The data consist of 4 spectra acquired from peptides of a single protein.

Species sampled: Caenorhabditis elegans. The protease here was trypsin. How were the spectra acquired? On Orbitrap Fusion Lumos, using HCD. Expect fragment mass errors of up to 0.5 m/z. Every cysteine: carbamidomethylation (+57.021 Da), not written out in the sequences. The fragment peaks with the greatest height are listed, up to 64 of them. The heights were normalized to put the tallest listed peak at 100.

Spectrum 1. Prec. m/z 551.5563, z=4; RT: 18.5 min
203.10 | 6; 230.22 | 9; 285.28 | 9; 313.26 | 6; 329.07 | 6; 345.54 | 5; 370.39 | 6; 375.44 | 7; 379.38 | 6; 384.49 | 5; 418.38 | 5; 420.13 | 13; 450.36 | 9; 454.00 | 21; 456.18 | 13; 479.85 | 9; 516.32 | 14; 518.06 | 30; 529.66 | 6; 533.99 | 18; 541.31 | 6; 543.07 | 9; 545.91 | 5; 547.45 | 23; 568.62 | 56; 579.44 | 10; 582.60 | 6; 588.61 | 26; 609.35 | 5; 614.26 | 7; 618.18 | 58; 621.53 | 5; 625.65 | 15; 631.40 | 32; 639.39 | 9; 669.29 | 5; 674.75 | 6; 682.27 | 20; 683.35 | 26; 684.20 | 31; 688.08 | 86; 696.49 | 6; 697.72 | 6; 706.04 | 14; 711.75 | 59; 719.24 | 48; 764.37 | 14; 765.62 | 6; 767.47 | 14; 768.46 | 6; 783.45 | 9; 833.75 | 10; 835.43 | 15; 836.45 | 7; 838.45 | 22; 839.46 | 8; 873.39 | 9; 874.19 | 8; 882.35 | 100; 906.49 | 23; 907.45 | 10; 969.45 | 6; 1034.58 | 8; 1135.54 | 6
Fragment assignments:
y2-H2O or a4 285.28
b4 313.26
y7 2+ 418.38
y3 450.36
y8 2+ 454.00
y12 3+ 456.18
y13 3+ 479.85
y9 2+ 518.06
y10 2+ 568.62
y4 579.44
y16 3+ 588.61
y11 2+ 618.18
y17 3+ 631.40
b7 639.39
y12 2+ 683.35
y19 3+ 688.08
y13 2+ 719.24
y6 764.37
b8 767.47
b8 iso1 768.46
y15 2+ 833.75
y7 835.43
y7 iso1 836.45
b9 838.45
b9 iso1 839.46
y16 2+ 882.35
y8 906.49
y8 iso1 907.45
b10 969.45
y9 1034.58
y10 1135.54
Ranking: {"AAGLKPTQAMVTKAAGQEFKR": "firm"}

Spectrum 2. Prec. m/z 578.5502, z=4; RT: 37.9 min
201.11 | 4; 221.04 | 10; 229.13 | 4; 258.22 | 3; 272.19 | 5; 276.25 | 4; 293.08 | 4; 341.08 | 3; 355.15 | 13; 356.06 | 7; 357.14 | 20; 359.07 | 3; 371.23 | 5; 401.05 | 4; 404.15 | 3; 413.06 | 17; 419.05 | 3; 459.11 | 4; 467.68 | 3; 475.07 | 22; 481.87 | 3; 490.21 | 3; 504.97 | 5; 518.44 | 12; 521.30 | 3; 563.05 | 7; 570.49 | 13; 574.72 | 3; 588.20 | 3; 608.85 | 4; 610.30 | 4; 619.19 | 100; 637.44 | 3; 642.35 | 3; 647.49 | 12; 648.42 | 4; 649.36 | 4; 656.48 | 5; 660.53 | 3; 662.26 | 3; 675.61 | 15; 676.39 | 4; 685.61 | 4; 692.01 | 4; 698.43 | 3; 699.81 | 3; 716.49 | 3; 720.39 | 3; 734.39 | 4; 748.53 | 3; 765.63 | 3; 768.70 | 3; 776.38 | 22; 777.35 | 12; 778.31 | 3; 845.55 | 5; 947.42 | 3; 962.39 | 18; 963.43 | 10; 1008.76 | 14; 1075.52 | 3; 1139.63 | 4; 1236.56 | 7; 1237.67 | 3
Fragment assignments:
y2-H2O 258.22
y2 276.25
b3 371.23
y3 404.15
y10 3+ 413.06
y4 475.07
b4 518.44
y9 2+ or y5-H2O 570.49
y10 2+ 619.19
b5 647.49
b5 iso1 648.42
y11 2+ 675.61
y6-H2O 698.43
y6 716.49
y12 2+ 768.70
b6 776.38
b6 iso1 777.35
y7 845.55
b7 962.39
b7 iso1 963.43
y8 1008.76
b8 1075.52
y9 1139.63
y10 1236.56
y10 iso1 1237.67
Ranking: {"RLTFEEWLPMYEQLAKEK": "firm"}

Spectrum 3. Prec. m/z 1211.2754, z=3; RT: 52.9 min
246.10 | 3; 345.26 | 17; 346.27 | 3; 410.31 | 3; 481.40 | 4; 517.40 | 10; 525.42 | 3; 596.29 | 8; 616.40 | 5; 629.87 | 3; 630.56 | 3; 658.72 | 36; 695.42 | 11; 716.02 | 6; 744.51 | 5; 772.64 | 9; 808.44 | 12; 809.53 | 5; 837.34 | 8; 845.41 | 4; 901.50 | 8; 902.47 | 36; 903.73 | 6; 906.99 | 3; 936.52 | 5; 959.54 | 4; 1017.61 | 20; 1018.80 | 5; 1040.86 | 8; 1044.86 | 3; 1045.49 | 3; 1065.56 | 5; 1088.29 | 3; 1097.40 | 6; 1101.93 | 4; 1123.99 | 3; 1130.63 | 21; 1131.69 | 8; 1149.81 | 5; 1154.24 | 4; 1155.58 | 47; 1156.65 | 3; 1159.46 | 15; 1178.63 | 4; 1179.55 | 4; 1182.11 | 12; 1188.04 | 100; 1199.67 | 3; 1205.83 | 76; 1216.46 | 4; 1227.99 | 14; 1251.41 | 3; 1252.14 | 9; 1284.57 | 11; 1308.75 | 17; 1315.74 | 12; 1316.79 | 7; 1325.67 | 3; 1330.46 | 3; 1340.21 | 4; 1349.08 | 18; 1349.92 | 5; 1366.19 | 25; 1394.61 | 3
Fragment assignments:
y2 246.10
y3 345.26
b5 481.40
y5 517.40
b6 596.29
y6 616.40
y12 2+ 629.87
y13 2+ 658.72
b7 695.42
y14 2+ 716.02
y7 744.51
y15 2+ 772.64
b8 808.44
b8 iso1 809.53
y8 845.41
y17 2+ 901.50
y9 902.47
b16-H2O 2+ 906.99
b9 936.52
y10 1017.61
y10 iso1 1018.80
y19 2+ 1040.86
b10 1065.56
y11 1130.63
y11 iso1 1131.69
y21 2+ 1154.24
y31 3+ 1155.58
b20 2+ 1159.46
b21 2+ or y32 3+ 1188.04
y22 2+ 1227.99
y23 2+ 1284.57
y13 1315.74
y13 iso1 1316.79
b12 1325.67
y24 2+ 1349.08
Ranking: {"APPSQDVLKEIFNLYDEELDGKIDGTQVGDVAR": "firm"}

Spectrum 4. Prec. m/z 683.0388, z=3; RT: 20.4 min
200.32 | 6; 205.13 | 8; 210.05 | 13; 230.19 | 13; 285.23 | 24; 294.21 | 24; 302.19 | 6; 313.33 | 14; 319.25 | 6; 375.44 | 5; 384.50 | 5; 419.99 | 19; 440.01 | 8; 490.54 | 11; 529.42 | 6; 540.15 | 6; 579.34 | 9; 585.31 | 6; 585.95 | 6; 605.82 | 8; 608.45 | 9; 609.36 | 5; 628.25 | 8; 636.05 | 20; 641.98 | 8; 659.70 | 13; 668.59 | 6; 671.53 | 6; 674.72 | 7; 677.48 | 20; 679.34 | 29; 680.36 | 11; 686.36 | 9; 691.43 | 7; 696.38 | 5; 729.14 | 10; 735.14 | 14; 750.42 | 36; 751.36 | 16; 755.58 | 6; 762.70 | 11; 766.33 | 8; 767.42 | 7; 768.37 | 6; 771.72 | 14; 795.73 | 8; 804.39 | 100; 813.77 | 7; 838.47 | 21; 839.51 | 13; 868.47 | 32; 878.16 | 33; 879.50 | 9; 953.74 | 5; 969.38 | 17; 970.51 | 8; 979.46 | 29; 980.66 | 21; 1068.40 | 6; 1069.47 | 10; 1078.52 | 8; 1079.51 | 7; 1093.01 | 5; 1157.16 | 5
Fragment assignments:
a4 285.23
y2 294.21
b4 313.33
b9 2+ 419.99
y9 2+ 490.54
y18 3+ 636.05
y19 3+ 659.70
y6 679.34
y6 iso1 680.36
y7 750.42
y7 iso1 751.36
y14 2+ 755.58
y15 2+ 804.39
b9 838.47
b9 iso1 839.51
b10 969.38
b10 iso1 970.51
y9 979.46
y9 iso1 980.66
y10 1078.52
y10 iso1 1079.51
Ranking: {"AAGLKPTQAMVTKAAGQEFK": "firm"}

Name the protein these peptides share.
Myosin, essential light chain (mlc-3, P53014).

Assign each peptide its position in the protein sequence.
APPSQDVLKEIFNLYDEELDGKIDGTQVGDVAR (2-34), AAGLKPTQAMVTKAAGQEFK (35-54), AAGLKPTQAMVTKAAGQEFKR (35-55), RLTFEEWLPMYEQLAKEK (60-77).

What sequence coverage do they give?
Sequence coverage is 47% (72 of 153 residues).